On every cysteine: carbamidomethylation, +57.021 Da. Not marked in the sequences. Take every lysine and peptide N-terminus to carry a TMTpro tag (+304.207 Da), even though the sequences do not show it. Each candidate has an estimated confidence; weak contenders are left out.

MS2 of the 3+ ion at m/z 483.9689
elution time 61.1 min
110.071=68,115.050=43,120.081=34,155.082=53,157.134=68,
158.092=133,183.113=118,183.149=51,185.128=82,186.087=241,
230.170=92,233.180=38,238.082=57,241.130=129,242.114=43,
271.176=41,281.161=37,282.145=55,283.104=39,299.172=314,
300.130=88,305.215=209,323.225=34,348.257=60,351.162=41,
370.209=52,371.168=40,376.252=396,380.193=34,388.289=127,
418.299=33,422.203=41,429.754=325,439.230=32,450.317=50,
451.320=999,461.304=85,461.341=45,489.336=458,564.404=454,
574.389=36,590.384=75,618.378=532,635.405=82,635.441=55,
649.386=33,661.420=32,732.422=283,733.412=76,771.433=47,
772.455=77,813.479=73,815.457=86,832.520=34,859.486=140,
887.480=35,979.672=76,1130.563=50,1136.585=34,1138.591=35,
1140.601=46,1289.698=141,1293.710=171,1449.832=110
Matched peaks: 451.320 y1 | 564.404 y2 | 635.441 y3 | 832.520 y5 | 376.252 b1 | 489.336 b2 | 618.378 b3 | 732.422 b4 | 815.457 b5 | 348.257 a1 | 461.341 a2 | 590.384 a3 | 155.082 internal T(-h2o)A | 157.134 internal AI-CO | 185.128 internal AI | 305.215 whole tag
Putative peptide: ALENT(-h2o)AIK - 90%
Chemical formula: C53[13C]14H114N12[15N]4O18; Share of listed intensity explained: 51%; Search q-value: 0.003; Measured neutral mass: 1448.885 Da; Order not shown by the fragments: none

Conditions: Origin (species): Rattus norvegicus. Sample conditions: material: hippocampus; time: young adult (8 weeks old at start); tmt mix: ethanol gavage and water gavage rats; fraction: 5. Cleavage enzyme: trypsin. Acquisition instrument: Q Exactive HF.